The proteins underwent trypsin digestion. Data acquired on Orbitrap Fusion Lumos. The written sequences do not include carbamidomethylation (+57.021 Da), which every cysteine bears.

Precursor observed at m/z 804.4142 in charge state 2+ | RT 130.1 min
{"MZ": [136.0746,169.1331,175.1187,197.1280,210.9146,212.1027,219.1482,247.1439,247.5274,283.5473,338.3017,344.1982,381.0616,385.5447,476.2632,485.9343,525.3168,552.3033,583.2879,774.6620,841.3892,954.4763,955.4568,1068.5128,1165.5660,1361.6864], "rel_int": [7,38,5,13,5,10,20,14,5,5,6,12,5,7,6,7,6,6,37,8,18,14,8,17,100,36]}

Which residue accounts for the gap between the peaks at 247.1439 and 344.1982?
They sit 97.0543 apart, and that matches proline (P) (residue mass 97.0528).

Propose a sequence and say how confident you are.
VFPVPNICEYLTR 99%

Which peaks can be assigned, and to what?
136.0746: imm. Y, 169.1331: int. PV-CO, 175.1187: y1, 197.1280: int. PV, 212.1027: int. PN, 219.1482: a2, 247.1439: b2, 344.1982: b3, 583.2879: y9++, 841.3892: y6, 954.4763: y7, 1068.5128: y8, 1165.5660: y9, 1361.6864: y11

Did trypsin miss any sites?
Count: 0.

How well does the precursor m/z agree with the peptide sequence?
The mass error is -2.4 ppm, as the calculated m/z is 804.4162.